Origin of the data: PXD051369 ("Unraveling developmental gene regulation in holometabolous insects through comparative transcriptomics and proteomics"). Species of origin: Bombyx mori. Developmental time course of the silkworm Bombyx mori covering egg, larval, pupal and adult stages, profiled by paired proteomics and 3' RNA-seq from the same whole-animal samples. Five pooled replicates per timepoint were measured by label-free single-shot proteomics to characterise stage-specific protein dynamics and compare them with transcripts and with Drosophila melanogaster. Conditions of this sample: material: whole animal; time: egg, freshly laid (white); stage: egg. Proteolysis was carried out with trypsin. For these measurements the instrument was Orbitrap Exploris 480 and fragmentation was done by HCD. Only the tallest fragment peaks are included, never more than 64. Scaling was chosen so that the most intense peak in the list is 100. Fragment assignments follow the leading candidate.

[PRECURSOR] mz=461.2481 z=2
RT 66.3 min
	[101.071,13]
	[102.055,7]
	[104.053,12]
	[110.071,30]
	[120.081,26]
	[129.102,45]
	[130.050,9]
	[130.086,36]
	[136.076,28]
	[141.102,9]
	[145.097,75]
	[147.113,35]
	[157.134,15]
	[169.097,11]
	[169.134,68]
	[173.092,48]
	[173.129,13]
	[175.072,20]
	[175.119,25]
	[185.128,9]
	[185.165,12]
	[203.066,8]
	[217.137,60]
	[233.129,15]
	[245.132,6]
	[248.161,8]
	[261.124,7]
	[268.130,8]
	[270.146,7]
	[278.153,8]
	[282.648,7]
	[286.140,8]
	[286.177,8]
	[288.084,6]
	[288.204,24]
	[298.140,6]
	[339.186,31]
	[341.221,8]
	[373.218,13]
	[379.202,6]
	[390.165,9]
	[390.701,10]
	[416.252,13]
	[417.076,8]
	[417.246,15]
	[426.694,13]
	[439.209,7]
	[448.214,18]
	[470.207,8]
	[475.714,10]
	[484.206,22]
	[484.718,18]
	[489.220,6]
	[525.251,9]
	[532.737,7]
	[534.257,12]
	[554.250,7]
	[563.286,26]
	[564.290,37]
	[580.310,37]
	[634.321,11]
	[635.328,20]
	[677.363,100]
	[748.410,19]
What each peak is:
ion	m/z
immonium E	102.055
immonium M	104.053
immonium Y	136.076
y1	175.119
a2	217.137
b2	245.132
y2	288.204
y5 2+	339.186
int(PYE)	390.165
y3	417.246
y4-NH3	563.286
y4	580.310
y5	677.363
Best candidate: IMPYEIR
Posterior probability: 98%
Modified residues: none
Theoretical neutral mass: 920.4790 Da
Precursor mass error: +2.9 ppm
Intensity explained: 31%
Protein: RRM domain-containing protein (A0A8R2ANX3)
Taxon: Bombyx mori
Measured neutral mass: 920.482 Da